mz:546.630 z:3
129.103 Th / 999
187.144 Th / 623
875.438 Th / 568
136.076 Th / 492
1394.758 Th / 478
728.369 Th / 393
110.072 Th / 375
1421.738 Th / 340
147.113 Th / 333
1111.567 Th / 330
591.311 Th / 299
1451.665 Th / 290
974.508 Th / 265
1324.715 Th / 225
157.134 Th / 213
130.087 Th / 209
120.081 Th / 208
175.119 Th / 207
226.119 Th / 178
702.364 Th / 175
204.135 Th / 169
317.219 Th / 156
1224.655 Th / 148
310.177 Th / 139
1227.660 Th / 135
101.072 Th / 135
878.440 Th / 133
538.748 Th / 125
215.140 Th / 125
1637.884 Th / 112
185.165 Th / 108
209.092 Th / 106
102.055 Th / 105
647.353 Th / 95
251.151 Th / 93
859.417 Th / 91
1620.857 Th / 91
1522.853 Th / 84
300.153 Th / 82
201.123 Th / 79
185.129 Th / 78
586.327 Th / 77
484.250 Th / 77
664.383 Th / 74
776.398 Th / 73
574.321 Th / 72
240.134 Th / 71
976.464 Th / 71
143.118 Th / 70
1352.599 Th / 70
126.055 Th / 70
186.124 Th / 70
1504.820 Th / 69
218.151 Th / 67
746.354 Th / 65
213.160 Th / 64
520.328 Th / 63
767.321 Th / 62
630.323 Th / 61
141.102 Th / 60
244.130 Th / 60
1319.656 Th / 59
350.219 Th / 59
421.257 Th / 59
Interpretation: DKGILHVFHSEVTR
Confidence: 99%
PTMs: none; Molecular formula: C73H116N22O21; Calculated mass: 1636.8685 Da; Bond coverage: 9 of 13; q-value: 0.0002; From protein: non-specific serine/threonine protein kinase (Tb09.160.4770, Q38ES8); Location: 80-93; Organism: Trypanosoma brucei; Residues whose order the peaks leave open: G3-I4, S10-T13
Peaks accounted for:
129.103 Th / 999 [none]
187.144 Th / 623 [none]
875.438 Th / 568 [y7+]
136.076 Th / 492 [none]
1394.758 Th / 478 [y12+]
728.369 Th / 393 [y6+]
110.072 Th / 375 [immonium H]
1421.738 Th / 340 [none]
147.113 Th / 333 [none]
1111.567 Th / 330 [y9+]
591.311 Th / 299 [y5+]
1451.665 Th / 290 [none]
974.508 Th / 265 [y8+]
1324.715 Th / 225 [none]
157.134 Th / 213 [none]
130.087 Th / 209 [none]
120.081 Th / 208 [immonium F]
175.119 Th / 207 [y1+]
226.119 Th / 178 [b2-H2O+]
702.364 Th / 175 [none]
204.135 Th / 169 [none]
317.219 Th / 156 [none]
1224.655 Th / 148 [y10+]
310.177 Th / 139 [none]
1227.660 Th / 135 [none]
101.072 Th / 135 [none]
878.440 Th / 133 [none]
538.748 Th / 125 [none]
215.140 Th / 125 [none]
1637.884 Th / 112 [p+]
185.165 Th / 108 [none]
209.092 Th / 106 [none]
102.055 Th / 105 [immonium E]
647.353 Th / 95 [b6-NH3+]
251.151 Th / 93 [none]
859.417 Th / 91 [none]
1620.857 Th / 91 [none]
1522.853 Th / 84 [y13+]
300.153 Th / 82 [none]
201.123 Th / 79 [none]
185.129 Th / 78 [none]
586.327 Th / 77 [none]
484.250 Th / 77 [none]
664.383 Th / 74 [b6+]
776.398 Th / 73 [none]
574.321 Th / 72 [none]
240.134 Th / 71 [none]
976.464 Th / 71 [none]
143.118 Th / 70 [none]
1352.599 Th / 70 [none]
126.055 Th / 70 [none]
186.124 Th / 70 [none]
1504.820 Th / 69 [none]
218.151 Th / 67 [none]
746.354 Th / 65 [none]
213.160 Th / 64 [none]
520.328 Th / 63 [none]
767.321 Th / 62 [none]
630.323 Th / 61 [none]
141.102 Th / 60 [none]
244.130 Th / 60 [b2+]
1319.656 Th / 59 [none]
350.219 Th / 59 [LHV internal]
421.257 Th / 59 [GILH internal]

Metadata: The sample analysed here came from Trypanosoma brucei. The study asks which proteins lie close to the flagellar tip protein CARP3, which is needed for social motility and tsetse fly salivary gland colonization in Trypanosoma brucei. Conditions of this sample: material: cells; time: bloodstream form. Peptides were produced with trypsin as the protease. Instrument of acquisition: Q Exactive. Charge deconvolution was applied to those fragments whose charge was readable.